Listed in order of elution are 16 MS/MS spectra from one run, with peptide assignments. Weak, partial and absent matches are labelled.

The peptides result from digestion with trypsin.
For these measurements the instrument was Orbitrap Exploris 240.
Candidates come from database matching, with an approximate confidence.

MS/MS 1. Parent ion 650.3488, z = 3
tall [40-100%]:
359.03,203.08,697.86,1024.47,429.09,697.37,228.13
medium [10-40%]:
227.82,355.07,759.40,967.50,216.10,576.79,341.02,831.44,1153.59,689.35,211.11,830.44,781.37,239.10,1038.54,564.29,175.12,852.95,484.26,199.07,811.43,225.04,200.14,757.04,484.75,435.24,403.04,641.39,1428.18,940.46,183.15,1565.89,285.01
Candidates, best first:
1. INTNIGALNAHANSVVNAR (confidence 90%)
Bond coverage: 8 of 18; Precursor neutral mass: 1948.025 Da
Assignments: 175.12 = y1, 759.40 = y7, 830.44 = y8, 967.50 = y9, 484.26 = y9++, 1038.54 = y10, 576.79 = y11++, 697.37 = y14++, 228.13 = b2, 852.95 = y17-NH3++, 211.11 = b2-NH3, 200.14 = a2

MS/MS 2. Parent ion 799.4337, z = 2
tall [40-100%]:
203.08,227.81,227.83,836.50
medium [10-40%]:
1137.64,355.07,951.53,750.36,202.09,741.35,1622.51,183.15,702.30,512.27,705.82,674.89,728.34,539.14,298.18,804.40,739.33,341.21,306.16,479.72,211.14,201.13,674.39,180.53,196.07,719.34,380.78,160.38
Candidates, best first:
1. YSPLSVDPIEPKPR (confidence 90%)
Bond coverage: 4 of 13; Precursor neutral mass: 1596.853 Da
Assignments: 836.50 = y7, 951.53 = y8, 1137.64 = y10, 674.39 = y12++, 674.89 = y12++ 13C

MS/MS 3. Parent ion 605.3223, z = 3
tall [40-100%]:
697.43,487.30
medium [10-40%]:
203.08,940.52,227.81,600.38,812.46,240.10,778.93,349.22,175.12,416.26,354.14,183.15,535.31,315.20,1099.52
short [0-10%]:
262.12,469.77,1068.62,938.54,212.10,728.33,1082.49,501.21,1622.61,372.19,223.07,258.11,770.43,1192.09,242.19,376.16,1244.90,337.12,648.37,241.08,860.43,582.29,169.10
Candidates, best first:
1. EQNFNLKQDPLALQR (confidence 99%)
Bond coverage: 10 of 14; Precursor neutral mass: 1812.945 Da
Assignments: 175.12 = y1, 416.26 = y3, 487.30 = y4, 600.38 = y5, 697.43 = y6, 349.22 = y6++, 812.46 = y7, 940.52 = y8, 1068.62 = y9, 648.37 = y11++, 778.93 = y13++, 258.11 = b2, 240.10 = b2-H2O, 241.08 = b2-NH3, 354.14 = b3-H2O, 501.21 = b4-H2O, 728.33 = b6-H2O, 1099.52 = b9-H2O, 242.19 = int(LK), 262.12 = int(NF), 372.19 = int(KQD), 376.16 = int(NFN)

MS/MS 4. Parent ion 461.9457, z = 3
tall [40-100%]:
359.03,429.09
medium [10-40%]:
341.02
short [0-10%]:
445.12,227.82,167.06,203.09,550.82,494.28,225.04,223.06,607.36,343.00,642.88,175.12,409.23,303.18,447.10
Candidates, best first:
1. VAIIGGNRIPFAR (confidence 45%)
2. VAILGGNRIPFAR (confidence 45%)
Mass alone cannot separate the I and L versions.
Precursor neutral mass: 1382.815 Da
Assignments for the first candidate: 175.12 = y1, 494.28 = y9++, 550.82 = y10++, 607.36 = y11++, 642.88 = y12++

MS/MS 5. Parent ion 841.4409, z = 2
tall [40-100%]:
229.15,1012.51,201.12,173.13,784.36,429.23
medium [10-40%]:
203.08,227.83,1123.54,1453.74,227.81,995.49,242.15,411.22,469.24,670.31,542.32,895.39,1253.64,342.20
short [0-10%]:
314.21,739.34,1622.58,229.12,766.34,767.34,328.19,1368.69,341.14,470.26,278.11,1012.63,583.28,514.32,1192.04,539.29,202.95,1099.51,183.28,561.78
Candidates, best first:
1. TVLDIQPENKNSNPL (confidence 90%)
Bond coverage: 6 of 14; Precursor neutral mass: 1680.867 Da
Assignments: 229.15 = y2, 1012.51 = y9, 1253.64 = y11, 201.12 = b2, 314.21 = b3, 429.23 = b4, 542.32 = b5, 995.49 = y9-NH3, 1123.54 = y10-NH3, 561.78 = y10-H2O++, 411.22 = b4-H2O, 173.13 = a2, 514.32 = a5, 229.12 = int(LD), 242.15 = int(IQ), 328.19 = int(VLD), 341.14 = int(PEN), 342.20 = int(LDI), 469.24 = int(PENK), 470.26 = int(LDIQ), 583.28 = int(PENKN), 670.31 = int(PENKNS)

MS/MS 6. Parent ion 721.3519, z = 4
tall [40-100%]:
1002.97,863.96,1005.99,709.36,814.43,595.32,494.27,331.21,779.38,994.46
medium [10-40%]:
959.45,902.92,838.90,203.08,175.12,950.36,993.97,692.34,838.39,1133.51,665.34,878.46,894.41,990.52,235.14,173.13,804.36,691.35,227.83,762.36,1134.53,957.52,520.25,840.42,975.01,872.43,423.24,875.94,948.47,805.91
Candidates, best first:
1. KFFNQNVSLEGRVGFGDDYNTYGVR (confidence 99%)
Bond coverage: 14 of 24; Precursor neutral mass: 2881.378 Da
Assignments: 175.12 = y1, 331.21 = y3, 494.27 = y4, 595.32 = y5, 709.36 = y6, 872.43 = y7, 838.39 = y15++, 902.92 = y16++, 959.45 = y17++, 1002.97 = y18++, 423.24 = b3, 665.34 = b5, 779.38 = b6, 878.46 = b7, 948.47 = b17++, 1005.99 = b18++, 691.35 = y6-H2O, 692.34 = y6-NH3, 894.41 = y16-NH3++, 993.97 = y18-H2O++, 994.46 = y18-NH3++, 520.25 = b4-NH3, 762.36 = b6-NH3, 838.90 = y15++ 13C

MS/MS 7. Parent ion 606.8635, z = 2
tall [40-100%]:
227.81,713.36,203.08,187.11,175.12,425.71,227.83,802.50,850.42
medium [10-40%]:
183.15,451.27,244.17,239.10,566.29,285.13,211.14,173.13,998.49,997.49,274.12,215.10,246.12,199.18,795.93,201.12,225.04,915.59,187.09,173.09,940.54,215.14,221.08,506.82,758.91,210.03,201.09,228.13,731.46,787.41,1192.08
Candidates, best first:
1. EAPLALTVLASK (confidence 90%)
Bond coverage: 4 of 11; Precursor neutral mass: 1211.712 Da
Assignments: 731.46 = y7, 802.50 = y8, 915.59 = y9, 506.82 = y10++, 201.09 = b2, 173.09 = a2

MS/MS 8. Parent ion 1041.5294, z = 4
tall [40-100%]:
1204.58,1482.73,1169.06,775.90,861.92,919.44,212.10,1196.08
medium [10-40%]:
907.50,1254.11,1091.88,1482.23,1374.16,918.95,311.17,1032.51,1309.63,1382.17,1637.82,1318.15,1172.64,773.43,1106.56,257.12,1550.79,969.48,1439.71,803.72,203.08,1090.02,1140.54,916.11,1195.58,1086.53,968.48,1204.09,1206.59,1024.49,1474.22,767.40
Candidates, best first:
1. VLQQQGTAQQTLNAYQWSYQPAETKQPIVLNFADQR (confidence 60%)
Precursor neutral mass: 4162.088 Da
Assignments: 1172.64 = y10, 1482.23 = y25-NH3++, 1482.73 = y25-NH3++ 13C

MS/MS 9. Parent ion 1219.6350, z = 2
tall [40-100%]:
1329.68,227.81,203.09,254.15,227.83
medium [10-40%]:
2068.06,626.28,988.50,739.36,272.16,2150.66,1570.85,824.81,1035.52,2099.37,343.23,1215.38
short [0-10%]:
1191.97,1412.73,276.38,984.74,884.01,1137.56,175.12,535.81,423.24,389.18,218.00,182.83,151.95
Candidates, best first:
1. ATVVPVGEDQIPMIEQTNEIVR (confidence 90%)
Bond coverage: 5 of 21; Precursor neutral mass: 2437.255 Da
Assignments: 175.12 = y1, 988.50 = y8, 1329.68 = y11, 2068.06 = y18, 272.16 = b3, 254.15 = b3-H2O, 626.28 = int(PVGEDQ)

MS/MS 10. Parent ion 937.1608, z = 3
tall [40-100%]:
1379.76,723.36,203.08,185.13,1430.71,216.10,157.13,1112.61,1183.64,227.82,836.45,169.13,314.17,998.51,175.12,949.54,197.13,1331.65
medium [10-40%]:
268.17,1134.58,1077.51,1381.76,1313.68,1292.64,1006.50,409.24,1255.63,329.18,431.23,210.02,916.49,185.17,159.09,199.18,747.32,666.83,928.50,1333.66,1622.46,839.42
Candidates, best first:
1. AIEMVTSAVGDKEVPVAYLLGEQYVK (confidence 90%)
Bond coverage: 10 of 25; Precursor neutral mass: 2808.461 Da
Assignments: 409.24 = y3, 723.36 = y6, 836.45 = y7, 949.54 = y8, 1112.61 = y9, 1183.64 = y10, 1379.76 = y12, 185.13 = b2, 314.17 = b3, 1331.65 = b13, 1430.71 = b14, 157.13 = a2, 169.13 = int(VP-CO), 197.13 = int(VP), 268.17 = int(PVA), 431.23 = int(PVAY)

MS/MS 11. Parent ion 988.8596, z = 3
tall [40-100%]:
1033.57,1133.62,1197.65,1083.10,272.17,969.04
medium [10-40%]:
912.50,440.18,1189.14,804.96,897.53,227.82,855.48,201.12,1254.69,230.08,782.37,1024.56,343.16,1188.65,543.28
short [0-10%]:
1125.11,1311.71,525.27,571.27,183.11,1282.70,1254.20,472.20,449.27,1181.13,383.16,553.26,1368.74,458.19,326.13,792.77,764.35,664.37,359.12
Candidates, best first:
1. EVDGGLQTVELNTPAIITTDLRLNEPR (confidence 99%)
Bond coverage: 13 of 26; Precursor neutral mass: 2963.557 Da
Assignments: 272.17 = y2, 897.53 = y7, 449.27 = y7++, 664.37 = y11++, 804.96 = y14++, 855.48 = y15++, 912.50 = y16++, 969.04 = y17++, 1033.57 = y18++, 1083.10 = y19++, 1133.62 = y20++, 1197.65 = y21++, 1254.20 = y22++, 1368.74 = y25++, 458.19 = b5, 571.27 = b6, 1024.56 = y18-H2O++, 1125.11 = y20-NH3++, 1188.65 = y21-H2O++, 1189.14 = y21-NH3++, 326.13 = b3-H2O, 383.16 = b4-H2O, 440.18 = b5-H2O, 553.26 = b6-H2O, 782.37 = b8-H2O, 201.12 = a2, 543.28 = a6, 230.08 = int(DGG), 343.16 = int(DGGL), 1254.69 = y22++ 13C

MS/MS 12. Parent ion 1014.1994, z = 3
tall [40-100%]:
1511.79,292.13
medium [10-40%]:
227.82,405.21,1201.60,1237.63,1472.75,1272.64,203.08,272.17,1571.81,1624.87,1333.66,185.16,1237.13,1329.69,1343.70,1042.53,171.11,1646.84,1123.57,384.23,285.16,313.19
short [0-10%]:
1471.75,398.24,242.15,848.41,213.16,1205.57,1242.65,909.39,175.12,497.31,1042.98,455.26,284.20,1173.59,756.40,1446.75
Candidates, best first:
1. VAAAALAAGVTDAAQIAELKLEDGSTVEEAR (confidence 90%)
Bond coverage: 14 of 30; Precursor neutral mass: 3039.576 Da
Assignments: 175.12 = y1, 848.41 = y8, 1205.57 = y11, 1333.66 = y12, 1446.75 = y13, 1646.84 = y15, 1123.57 = y21++, 1201.60 = y23++, 1237.13 = y24++, 1272.64 = y25++, 171.11 = b2, 242.15 = b3, 313.19 = b4, 384.23 = b5, 497.31 = b6, 285.16 = int(AAAA), 1237.63 = y24++ 13C

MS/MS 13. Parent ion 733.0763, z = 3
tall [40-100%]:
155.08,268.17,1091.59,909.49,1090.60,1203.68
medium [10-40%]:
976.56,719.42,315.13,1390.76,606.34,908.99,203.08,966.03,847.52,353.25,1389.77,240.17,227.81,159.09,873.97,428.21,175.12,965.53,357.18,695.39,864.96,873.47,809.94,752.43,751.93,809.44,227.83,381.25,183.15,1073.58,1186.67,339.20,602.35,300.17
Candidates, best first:
1. GPLLAQDLWLNEKLANFVR (confidence 99%)
Bond coverage: 14 of 18; Precursor neutral mass: 2196.207 Da
Assignments: 175.12 = y1, 606.34 = y5, 719.42 = y6, 847.52 = y7, 976.56 = y8, 1090.60 = y9, 1203.68 = y10, 602.35 = y10++, 1389.77 = y11, 751.93 = y12++, 809.44 = y13++, 873.47 = y14++, 908.99 = y15++, 965.53 = y16++, 155.08 = b2, 268.17 = b3, 381.25 = b4, 1073.58 = y9-NH3, 1186.67 = y10-NH3, 864.96 = y14-NH3++, 240.17 = a3, 353.25 = a4, 300.17 = int(LW), 315.13 = int(AQD), 357.18 = int(QDL), 428.21 = int(LAQD), 159.09 = W immonium, 752.43 = y12++ 13C, 809.94 = y13++ 13C, 873.97 = y14++ 13C, 909.49 = y15++ 13C, 966.03 = y16++ 13C, 1390.76 = y11 13C

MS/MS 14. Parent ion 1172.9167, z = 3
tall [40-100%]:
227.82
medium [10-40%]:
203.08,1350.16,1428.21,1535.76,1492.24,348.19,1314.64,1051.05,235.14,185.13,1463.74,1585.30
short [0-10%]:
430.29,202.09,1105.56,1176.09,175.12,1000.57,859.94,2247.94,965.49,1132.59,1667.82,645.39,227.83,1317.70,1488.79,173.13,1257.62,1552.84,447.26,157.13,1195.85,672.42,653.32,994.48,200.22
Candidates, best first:
1. AIYVSGAGVANYSYGLPDLGMTSLDDVLEDVRR (confidence 90%)
Bond coverage: 15 of 32; Precursor neutral mass: 3515.728 Da
Assignments: 175.12 = y1, 430.29 = y3, 859.94 = y15++, 1051.05 = y19++, 1132.59 = y20++, 1176.09 = y21++, 1257.62 = y22++, 1314.64 = y23++, 1350.16 = y24++, 1428.21 = y26++, 1463.74 = y27++, 1492.24 = y28++, 1535.76 = y29++, 1585.30 = y30++, 185.13 = b2, 348.19 = b3, 447.26 = b4, 157.13 = a2

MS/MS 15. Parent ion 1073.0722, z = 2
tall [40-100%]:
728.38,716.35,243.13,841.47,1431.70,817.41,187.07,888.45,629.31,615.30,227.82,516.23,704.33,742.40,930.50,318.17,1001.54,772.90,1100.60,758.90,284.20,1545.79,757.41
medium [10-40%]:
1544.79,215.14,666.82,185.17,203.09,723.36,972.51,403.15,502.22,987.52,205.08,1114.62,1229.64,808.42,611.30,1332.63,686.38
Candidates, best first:
1. VSGEELLIMKESDILAVLEG (confidence 99%)
Bond coverage: 11 of 19; Precursor neutral mass: 2144.130 Da
Assignments: 205.08 = y2, 318.17 = y3, 502.22 = b5, 615.30 = b6, 728.38 = b7, 841.47 = b8, 972.51 = b9, 1100.60 = b10, 1229.64 = b11, 1431.70 = b13, 716.35 = b13++, 1544.79 = b14, 772.90 = b14++, 187.07 = y2-H2O, 757.41 = y14-NH3++, 215.14 = int(EL-CO), 243.13 = int(EL), 284.20 = int(LAV), 403.15 = int(SGEE), 1545.79 = b14 13C

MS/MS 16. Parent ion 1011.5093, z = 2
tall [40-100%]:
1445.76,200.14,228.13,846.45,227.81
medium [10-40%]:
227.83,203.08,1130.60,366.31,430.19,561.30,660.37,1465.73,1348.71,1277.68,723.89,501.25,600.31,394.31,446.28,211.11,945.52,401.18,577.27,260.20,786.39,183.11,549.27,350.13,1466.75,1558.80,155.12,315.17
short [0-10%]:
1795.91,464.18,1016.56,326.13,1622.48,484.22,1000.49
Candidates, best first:
1. NLSDFPAFNAVWVDWLK (confidence 99%)
Bond coverage: 14 of 16; Precursor neutral mass: 2021.004 Da
Assignments: 260.20 = y2, 446.28 = y3, 561.30 = y4, 660.37 = y5, 846.45 = y6, 945.52 = y7, 1016.56 = y8, 1130.60 = y9, 1277.68 = y10, 1348.71 = y11, 1445.76 = y12, 228.13 = b2, 315.17 = b3, 430.19 = b4, 577.27 = b5, 211.11 = b2-NH3, 200.14 = a2, 549.27 = a5, 350.13 = int(SDF), 401.18 = int(WVD), 501.25 = int(PAFNA), 600.31 = int(PAFNAV)